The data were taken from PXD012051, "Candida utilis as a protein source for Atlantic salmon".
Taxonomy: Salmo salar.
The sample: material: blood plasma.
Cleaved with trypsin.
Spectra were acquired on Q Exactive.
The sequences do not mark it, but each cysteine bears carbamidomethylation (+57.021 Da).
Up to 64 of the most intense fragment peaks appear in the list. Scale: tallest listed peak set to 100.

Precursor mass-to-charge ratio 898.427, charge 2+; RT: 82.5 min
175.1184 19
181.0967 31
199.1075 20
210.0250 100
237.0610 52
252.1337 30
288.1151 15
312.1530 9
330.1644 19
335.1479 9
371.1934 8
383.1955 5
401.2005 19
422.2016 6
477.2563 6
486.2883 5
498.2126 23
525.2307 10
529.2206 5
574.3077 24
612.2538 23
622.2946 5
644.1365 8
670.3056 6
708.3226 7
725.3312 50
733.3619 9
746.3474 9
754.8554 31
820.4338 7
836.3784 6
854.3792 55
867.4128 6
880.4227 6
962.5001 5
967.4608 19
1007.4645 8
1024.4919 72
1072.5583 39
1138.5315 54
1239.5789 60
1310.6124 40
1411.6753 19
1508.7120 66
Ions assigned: y1 (175.1184) | y2 (335.1479) | y3 (498.2126) | y4 (612.2538) | y5 (725.3312) | y6 (854.3792) | y7 (967.4608) | y8 (1024.4919) | y9 (1138.5315) | y10 (1239.5789) | y11 (1310.6124) | y12 (1411.6753) | y13 (1508.7120) | y13++ (754.8554) | y5-NH3 (708.3226) | y6-H2O (836.3784) | y8-NH3 (1007.4645) | y13-NH3++ (746.3474) | internal TP-H2O (181.0967) | internal TP (199.1075) | internal TPTA (371.1934)
Matches:
- WTPTATNGLELNYCR, probability 99%
Modifications: only the fixed ones
Elemental formula: C78H118N22O25S
Monoisotopic mass: 1794.8359 Da
Cleavages seen: 13 of 14
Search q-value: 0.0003